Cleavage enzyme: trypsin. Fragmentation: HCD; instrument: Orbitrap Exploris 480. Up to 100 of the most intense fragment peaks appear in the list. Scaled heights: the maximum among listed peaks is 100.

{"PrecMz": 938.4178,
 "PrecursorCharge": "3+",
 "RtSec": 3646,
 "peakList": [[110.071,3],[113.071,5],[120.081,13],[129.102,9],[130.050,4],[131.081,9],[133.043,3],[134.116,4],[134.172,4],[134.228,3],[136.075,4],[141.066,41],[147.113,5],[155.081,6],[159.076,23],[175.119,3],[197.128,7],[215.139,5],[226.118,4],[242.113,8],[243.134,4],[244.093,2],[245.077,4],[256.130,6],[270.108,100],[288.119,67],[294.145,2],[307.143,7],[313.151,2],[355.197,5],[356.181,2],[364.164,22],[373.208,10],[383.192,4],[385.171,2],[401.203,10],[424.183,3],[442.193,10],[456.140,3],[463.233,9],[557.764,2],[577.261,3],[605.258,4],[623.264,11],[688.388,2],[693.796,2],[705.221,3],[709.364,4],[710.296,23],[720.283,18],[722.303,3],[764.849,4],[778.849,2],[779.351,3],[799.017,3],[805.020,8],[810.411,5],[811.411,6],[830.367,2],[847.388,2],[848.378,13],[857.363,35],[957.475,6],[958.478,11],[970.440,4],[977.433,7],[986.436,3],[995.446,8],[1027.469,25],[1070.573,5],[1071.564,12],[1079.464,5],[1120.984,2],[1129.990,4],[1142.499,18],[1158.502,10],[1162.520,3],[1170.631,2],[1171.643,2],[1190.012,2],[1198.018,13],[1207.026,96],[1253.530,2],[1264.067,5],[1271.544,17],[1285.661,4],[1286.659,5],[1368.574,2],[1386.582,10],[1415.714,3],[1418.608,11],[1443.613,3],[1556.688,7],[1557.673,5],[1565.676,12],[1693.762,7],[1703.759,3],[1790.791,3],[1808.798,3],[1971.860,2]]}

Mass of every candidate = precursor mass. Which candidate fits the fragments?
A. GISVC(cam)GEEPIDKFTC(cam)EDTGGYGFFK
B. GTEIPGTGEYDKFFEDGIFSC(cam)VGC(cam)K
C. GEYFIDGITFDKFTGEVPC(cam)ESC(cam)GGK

Which one? B, GTEIPGTGEYDKFFEDGIFSC(cam)VGC(cam)K. The counts of b and y ions that match are 4 for A, 25 for B and 2 for C.

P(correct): 0.99
Marked peaks: 120.081 [imm. F], 129.102 [y1-H2O], 131.081 [a2], 133.043 [imm. C(cam)], 136.075 [imm. Y], 141.066 [b2-H2O], 147.113 [y1], 155.081 [internal-PG], 159.076 [b2], 215.139 [internal-EI-CO], 243.134 [internal-EI], 245.077 [internal-ED], 256.130 [internal-PGT], 270.108 [b3-H2O], 288.119 [b3], 307.143 [y2], 313.151 [internal-PGTG], 364.164 [y3], 373.208 [a4], 383.192 [b4-H2O], 401.203 [b4], 424.183 [internal-FFE], 442.193 [internal-PGTGE], 463.233 [y4], 605.258 [internal-PGTGEY], 623.264 [y5], 710.296 [y6], 847.388 [y14²⁺], 857.363 [y7], 970.440 [y8], 977.433 [y16-H2O²⁺], 986.436 [y16²⁺], 1027.469 [y9], 1079.464 [y18²⁺], 1120.984 [y19-H2O²⁺], 1129.990 [y19²⁺], 1142.499 [y10], 1158.502 [y20²⁺], 1198.018 [y21-H2O²⁺], 1207.026 [y21²⁺], 1253.530 [y11-H2O], 1271.544 [y11], 1418.608 [y12], 1565.676 [y13], 1693.762 [y14], 1790.791 [y15-H2O], 1808.798 [y15], 1971.860 [y16]